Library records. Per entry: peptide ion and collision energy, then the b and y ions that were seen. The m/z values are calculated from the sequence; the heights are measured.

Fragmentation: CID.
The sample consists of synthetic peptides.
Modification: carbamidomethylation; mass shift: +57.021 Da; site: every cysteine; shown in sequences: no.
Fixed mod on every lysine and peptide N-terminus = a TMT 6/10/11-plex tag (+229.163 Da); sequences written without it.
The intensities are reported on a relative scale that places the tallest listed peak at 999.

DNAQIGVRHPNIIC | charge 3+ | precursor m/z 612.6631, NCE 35
	moz 179.048 abundance 40 label y1
	moz 292.133 abundance 50 label y2
	moz 345.197 abundance 30 label b1
	moz 530.277 abundance 10 label b3
	moz 542.309 abundance 100 label b8^2+
	moz 589.827 abundance 30 label y10^2+
	moz 658.336 abundance 50 label b4
	moz 659.365 abundance 20 label b10^2+
	moz 716.386 abundance 190 label b11^2+
	moz 746.396 abundance 10 label y13^2+
	moz 753.371 abundance 10 label y6
	moz 771.420 abundance 10 label b5
	moz 772.928 abundance 909 label b12^2+
	moz 828.441 abundance 30 label b6
	moz 829.470 abundance 999 label b13^2+
	moz 1065.562 abundance 10 label y9

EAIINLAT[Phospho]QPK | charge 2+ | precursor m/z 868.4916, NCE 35
	moz 359.213 abundance 350 label b1
	moz 376.276 abundance 599 label y1
	moz 430.250 abundance 150 label b2
	moz 473.328 abundance 939 label y2
	moz 540.786 abundance 30 label y7^2+
	moz 543.334 abundance 410 label b3
	moz 597.328 abundance 30 label y8^2+
	moz 601.387 abundance 390 label y3
	moz 653.870 abundance 10 label y9^2+
	moz 656.418 abundance 280 label b4
	moz 689.389 abundance 100 label y10^2+
	moz 770.461 abundance 999 label b5
	moz 782.401 abundance 130 label y4
	moz 853.438 abundance 200 label y5
	moz 883.545 abundance 350 label b6
	moz 954.582 abundance 300 label b7
	moz 966.522 abundance 100 label y6
	moz 1080.565 abundance 130 label y7
	moz 1135.596 abundance 20 label b8
	moz 1193.649 abundance 60 label y8
	moz 1263.655 abundance 100 label b9
	moz 1306.733 abundance 20 label y9
	moz 1360.708 abundance 80 label b10
	moz 1377.770 abundance 420 label y10

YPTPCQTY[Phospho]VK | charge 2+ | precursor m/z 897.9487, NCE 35
	moz 376.276 abundance 519 label y1
	moz 393.234 abundance 969 label b1
	moz 474.244 abundance 110 label y5^2+
	moz 475.344 abundance 170 label y2
	moz 490.286 abundance 130 label b2
	moz 554.259 abundance 20 label y6^2+
	moz 591.334 abundance 579 label b3
	moz 602.785 abundance 549 label y7^2+
	moz 653.309 abundance 230 label y8^2+
	moz 688.387 abundance 40 label b4
	moz 701.836 abundance 400 label y9^2+
	moz 718.374 abundance 120 label y3
	moz 819.422 abundance 460 label y4
	moz 947.480 abundance 40 label y5
	moz 976.476 abundance 100 label b6
	moz 1077.524 abundance 50 label b7
	moz 1107.511 abundance 110 label y6
	moz 1204.563 abundance 869 label y7
	moz 1305.611 abundance 220 label y8
	moz 1320.553 abundance 50 label b8
	moz 1402.664 abundance 999 label y9
	moz 1419.622 abundance 190 label b9

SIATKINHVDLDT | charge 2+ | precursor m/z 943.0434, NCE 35
	moz 317.202 abundance 25 label b1
	moz 430.286 abundance 37 label b2
	moz 501.323 abundance 37 label b3
	moz 536.860 abundance 12 label b6^2+
	moz 593.882 abundance 100 label b7^2+
	moz 602.371 abundance 37 label b4
	moz 662.411 abundance 537 label b8^2+
	moz 692.885 abundance 25 label y10^2+
	moz 699.331 abundance 75 label y6
	moz 711.945 abundance 300 label b9^2+
	moz 769.459 abundance 861 label b10^2+
	moz 813.374 abundance 87 label y7
	moz 826.001 abundance 487 label b11^2+
	moz 883.514 abundance 999 label b12^2+
	moz 926.458 abundance 62 label y8
	moz 959.629 abundance 75 label b5
	moz 1072.713 abundance 137 label b6
	moz 1186.756 abundance 125 label b7
	moz 1283.716 abundance 25 label y9
	moz 1323.815 abundance 25 label b8
	moz 1384.763 abundance 37 label y10
	moz 1455.800 abundance 25 label y11
	moz 1568.885 abundance 25 label y12

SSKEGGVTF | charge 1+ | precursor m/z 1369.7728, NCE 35
	moz 761.492 abundance 250 label b3
	moz 890.535 abundance 609 label b4
	moz 947.556 abundance 210 label b5
	moz 966.546 abundance 120 label y7
	moz 1004.578 abundance 599 label b6
	moz 1053.578 abundance 250 label y8
	moz 1103.646 abundance 999 label b7
	moz 1204.694 abundance 569 label b8

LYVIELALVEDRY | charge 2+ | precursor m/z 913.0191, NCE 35
	moz 338.182 abundance 423 label y2
	moz 343.254 abundance 423 label b1
	moz 453.209 abundance 305 label y3
	moz 506.318 abundance 643 label b2
	moz 554.288 abundance 17 label y9^2+
	moz 582.252 abundance 152 label y4
	moz 605.386 abundance 745 label b3
	moz 610.830 abundance 17 label y10^2+
	moz 660.364 abundance 17 label y11^2+
	moz 681.320 abundance 203 label y5
	moz 718.470 abundance 491 label b4
	moz 741.896 abundance 34 label y12^2+
	moz 794.404 abundance 356 label y6
	moz 822.482 abundance 999 label b12^2+
	moz 847.513 abundance 880 label b5
	moz 865.441 abundance 474 label y7
	moz 960.597 abundance 525 label b6
	moz 978.525 abundance 474 label y8
	moz 1031.634 abundance 745 label b7
	moz 1107.568 abundance 423 label y9
	moz 1144.718 abundance 457 label b8
	moz 1220.652 abundance 610 label y10
	moz 1243.786 abundance 237 label b9
	moz 1319.721 abundance 440 label y11
	moz 1372.829 abundance 135 label b10
	moz 1482.784 abundance 559 label y12
	moz 1487.856 abundance 237 label b11

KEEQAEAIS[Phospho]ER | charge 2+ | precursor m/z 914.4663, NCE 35
	moz 304.162 abundance 270 label y2
	moz 328.144 abundance 50 label y5^2+
	moz 392.665 abundance 20 label y6^2+
	moz 428.184 abundance 50 label y7^2+
	moz 471.160 abundance 240 label y3
	moz 492.213 abundance 30 label y8^2+
	moz 522.808 abundance 70 label b5^2+
	moz 584.244 abundance 200 label y4
	moz 587.428 abundance 370 label b1
	moz 621.256 abundance 50 label y10^2+
	moz 622.848 abundance 90 label b7^2+
	moz 655.281 abundance 340 label y5
	moz 679.390 abundance 160 label b8^2+
	moz 716.471 abundance 519 label b2
	moz 762.889 abundance 130 label b9^2+
	moz 784.324 abundance 160 label y6
	moz 827.410 abundance 260 label b10^2+
	moz 845.513 abundance 609 label b3
	moz 855.361 abundance 480 label y7
	moz 973.572 abundance 310 label b4
	moz 983.419 abundance 10 label y8
	moz 1044.609 abundance 280 label b5
	moz 1112.462 abundance 120 label y9
	moz 1173.652 abundance 999 label b6
	moz 1241.505 abundance 50 label y10
	moz 1244.689 abundance 300 label b7
	moz 1357.773 abundance 599 label b8
	moz 1653.814 abundance 170 label b10